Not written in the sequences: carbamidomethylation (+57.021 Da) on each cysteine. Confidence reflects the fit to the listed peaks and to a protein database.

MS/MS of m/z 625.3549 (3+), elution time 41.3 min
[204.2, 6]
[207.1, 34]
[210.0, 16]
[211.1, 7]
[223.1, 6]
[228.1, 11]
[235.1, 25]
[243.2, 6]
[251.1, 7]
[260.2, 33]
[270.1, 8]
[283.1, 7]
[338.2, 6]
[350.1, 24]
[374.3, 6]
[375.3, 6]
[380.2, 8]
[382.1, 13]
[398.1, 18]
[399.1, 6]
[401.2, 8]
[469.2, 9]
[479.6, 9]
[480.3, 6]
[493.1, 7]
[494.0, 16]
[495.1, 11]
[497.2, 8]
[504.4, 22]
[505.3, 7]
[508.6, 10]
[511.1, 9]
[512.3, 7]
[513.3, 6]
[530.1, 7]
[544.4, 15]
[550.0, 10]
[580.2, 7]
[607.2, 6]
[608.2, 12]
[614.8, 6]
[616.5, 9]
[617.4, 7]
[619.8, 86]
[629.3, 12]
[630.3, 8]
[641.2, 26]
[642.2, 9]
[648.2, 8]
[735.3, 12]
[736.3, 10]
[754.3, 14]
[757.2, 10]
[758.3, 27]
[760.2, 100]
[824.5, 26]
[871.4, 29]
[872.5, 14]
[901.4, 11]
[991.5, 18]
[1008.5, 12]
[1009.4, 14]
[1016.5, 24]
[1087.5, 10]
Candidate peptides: {"QVKPGDQLHLEVEIIR": "99%"}
Modifications: none
Molecular formula: C83H140N24O25
Calculated monoisotopic mass: 1873.0421 Da
Error: +0.4 ppm
Bonds covered: 8 of 15
Protein's organism: Bacillus subtilis
Order not shown by the fragments: Q1-V2, P4-L8, I14-R16
Assignments:
210.0  b2-H2O
228.1  b2
270.1  y2-H2O
338.2  b3-H2O
401.2  y3
530.1  y4
550.0  b10-H2O 2+ or y14 3+
607.2  b6-H2O
608.2  b6-NH3
629.3  y5
735.3  b7-H2O
758.3  y6
760.2  y13 2+
871.4  y7
872.5  y7 iso1
1008.5  y8

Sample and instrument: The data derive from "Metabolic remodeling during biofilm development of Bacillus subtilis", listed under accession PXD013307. This one is from Bacillus subtilis subsp. subtilis NCIB 3610 = ATCC 6051 = DSM 10. Recorded for this sample: strain: NCIB 3610; material: pellicle biofilm cells; time: 32 h. Digestion: trypsin. How were the ions fragmented? By HCD. Low-resolution MS/MS; allow 0.5 m/z on fragment masses.